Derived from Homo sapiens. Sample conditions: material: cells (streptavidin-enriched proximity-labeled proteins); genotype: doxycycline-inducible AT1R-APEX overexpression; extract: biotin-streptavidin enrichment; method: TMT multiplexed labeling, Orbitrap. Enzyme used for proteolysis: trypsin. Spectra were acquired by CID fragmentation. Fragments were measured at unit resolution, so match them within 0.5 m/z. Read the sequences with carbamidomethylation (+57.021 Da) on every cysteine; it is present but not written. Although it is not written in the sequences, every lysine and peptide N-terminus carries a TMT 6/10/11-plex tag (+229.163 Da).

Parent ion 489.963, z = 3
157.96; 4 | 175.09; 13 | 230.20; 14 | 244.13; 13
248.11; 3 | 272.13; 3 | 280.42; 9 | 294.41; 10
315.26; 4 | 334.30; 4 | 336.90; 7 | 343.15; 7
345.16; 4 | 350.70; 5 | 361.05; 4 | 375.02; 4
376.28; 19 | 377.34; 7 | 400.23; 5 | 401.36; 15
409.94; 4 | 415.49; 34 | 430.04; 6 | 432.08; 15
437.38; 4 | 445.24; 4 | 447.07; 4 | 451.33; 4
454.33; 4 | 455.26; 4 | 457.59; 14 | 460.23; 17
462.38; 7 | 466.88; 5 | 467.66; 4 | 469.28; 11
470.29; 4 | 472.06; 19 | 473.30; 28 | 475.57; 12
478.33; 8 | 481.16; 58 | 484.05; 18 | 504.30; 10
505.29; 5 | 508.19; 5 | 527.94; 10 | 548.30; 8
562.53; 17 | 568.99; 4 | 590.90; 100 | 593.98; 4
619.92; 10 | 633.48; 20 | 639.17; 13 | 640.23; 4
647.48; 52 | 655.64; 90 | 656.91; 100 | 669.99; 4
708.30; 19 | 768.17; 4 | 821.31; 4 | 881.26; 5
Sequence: KLEMYGIR
Reliability: confident
Modified residues: only the fixed ones; Molecular formula: C61[13C]8H116N14[15N]2O16S; Monoisotopic mass: 1466.8685 Da; Intensity explained: 37%; Protein: FERM, ARHGEF and pleckstrin domain-containing protein 2 (FARP2, O94887); Location: 225-232; Organism: Homo sapiens; Order taken from the database: L2-E3
Fragment matches:
157.96; 4 = n/a | 175.09; 13 = y1 | 230.20; 14 = n/a | 244.13; 13 = n/a
248.11; 3 = n/a | 272.13; 3 = n/a | 280.42; 9 = n/a | 294.41; 10 = b1 2+
315.26; 4 = n/a | 334.30; 4 = n/a | 336.90; 7 = n/a | 343.15; 7 = n/a
345.16; 4 = y3 | 350.70; 5 = n/a | 361.05; 4 = n/a | 375.02; 4 = n/a
376.28; 19 = n/a | 377.34; 7 = n/a | 400.23; 5 = n/a | 401.36; 15 = n/a
409.94; 4 = n/a | 415.49; 34 = b3 2+ | 430.04; 6 = n/a | 432.08; 15 = n/a
437.38; 4 = n/a | 445.24; 4 = n/a | 447.07; 4 = n/a | 451.33; 4 = n/a
454.33; 4 = n/a | 455.26; 4 = n/a | 457.59; 14 = n/a | 460.23; 17 = n/a
462.38; 7 = n/a | 466.88; 5 = n/a | 467.66; 4 = n/a | 469.28; 11 = n/a
470.29; 4 = n/a | 472.06; 19 = b4-H2O 2+ | 473.30; 28 = n/a | 475.57; 12 = n/a
478.33; 8 = n/a | 481.16; 58 = b4 2+ | 484.05; 18 = parent-H2O 3+ | 504.30; 10 = n/a
505.29; 5 = n/a | 508.19; 5 = y4 | 527.94; 10 = n/a | 548.30; 8 = n/a
562.53; 17 = b5 2+ | 568.99; 4 = n/a | 590.90; 100 = b6 2+ | 593.98; 4 = n/a
619.92; 10 = n/a | 633.48; 20 = n/a | 639.17; 13 = y5 or b7-NH3 2+ | 640.23; 4 = n/a
647.48; 52 = b7 2+ | 655.64; 90 = n/a | 656.91; 100 = n/a | 669.99; 4 = n/a
708.30; 19 = n/a | 768.17; 4 = n/a | 821.31; 4 = n/a | 881.26; 5 = n/a